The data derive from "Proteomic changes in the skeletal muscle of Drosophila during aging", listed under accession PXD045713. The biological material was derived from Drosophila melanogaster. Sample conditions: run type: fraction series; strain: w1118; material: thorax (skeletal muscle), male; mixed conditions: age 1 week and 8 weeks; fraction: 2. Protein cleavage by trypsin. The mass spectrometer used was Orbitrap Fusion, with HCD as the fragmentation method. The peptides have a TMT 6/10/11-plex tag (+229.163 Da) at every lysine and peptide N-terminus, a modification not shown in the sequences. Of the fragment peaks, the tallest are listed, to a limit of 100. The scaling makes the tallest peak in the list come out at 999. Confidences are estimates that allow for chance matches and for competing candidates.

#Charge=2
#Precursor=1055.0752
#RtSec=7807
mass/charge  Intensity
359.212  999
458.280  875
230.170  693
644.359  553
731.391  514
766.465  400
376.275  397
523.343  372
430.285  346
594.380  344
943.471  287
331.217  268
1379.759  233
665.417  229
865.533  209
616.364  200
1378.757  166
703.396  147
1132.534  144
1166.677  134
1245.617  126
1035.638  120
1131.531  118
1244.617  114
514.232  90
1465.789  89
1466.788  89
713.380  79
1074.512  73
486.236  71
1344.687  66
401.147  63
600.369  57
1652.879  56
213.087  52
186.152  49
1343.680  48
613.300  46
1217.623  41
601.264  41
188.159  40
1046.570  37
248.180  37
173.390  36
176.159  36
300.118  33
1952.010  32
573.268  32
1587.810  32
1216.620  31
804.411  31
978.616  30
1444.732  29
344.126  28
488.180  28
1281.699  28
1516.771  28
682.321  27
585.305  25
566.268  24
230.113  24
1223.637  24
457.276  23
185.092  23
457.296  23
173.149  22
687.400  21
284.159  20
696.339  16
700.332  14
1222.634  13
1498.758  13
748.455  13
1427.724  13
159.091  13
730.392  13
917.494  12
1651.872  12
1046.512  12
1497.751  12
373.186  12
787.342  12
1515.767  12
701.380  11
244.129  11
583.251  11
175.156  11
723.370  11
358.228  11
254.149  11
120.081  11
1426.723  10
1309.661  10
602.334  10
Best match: EVWSPDMGLVTAAFK
Estimated confidence: 99%
Molecular formula: C92[13C]8H155N19[15N]2O26S; Calculated monoisotopic mass: 2108.1382 Da; Intensity explained: 90%; Bond coverage: 14 of 14; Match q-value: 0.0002; Measured neutral mass: 2108.136 Da
Explained peaks:
Imm-F: 120.081
Imm-W: 159.091
internal SP: 185.092
internal PD: 213.087
tag ion: 230.170
internal TAA: 244.129
internal SPD: 300.118
a1+: 331.217
internal PDM: 344.126
b1+: 359.212
internal VWS: 373.186
y1+: 376.275
internal PDMG: 401.147
a2+: 430.285
b2+: 458.280
internal PDMGL: 514.232
y2+: 523.343
y3+: 594.380
internal PDMGLV: 613.300
a3+: 616.364
b3+: 644.359
y4+: 665.417
a4+: 703.396
b4-H2O+: 713.380
b4+: 731.391
y5-H2O+: 748.455
y5+: 766.465
y6+: 865.533
b6+: 943.471
y7+: 978.616
y8+: 1035.638
a7+: 1046.512
prec-NH3++: 1046.570
b7+: 1074.512
b8+: 1131.531
b8+ M+1: 1132.534
y9+: 1166.677
a9+: 1216.620
a9+ M+1: 1217.623
b9+: 1244.617
b9+ M+1: 1245.617
y10+: 1281.699
b10+: 1343.680
b10+ M+1: 1344.687
y11+: 1378.757
y11+ M+1: 1379.759
b11-H2O+: 1426.723
b11-H2O+ M+1: 1427.724
b11+: 1444.732
y12+: 1465.789
y12+ M+1: 1466.788
b12-H2O+: 1497.751
b12-H2O+ M+1: 1498.758
b12+: 1515.767
y13+: 1651.872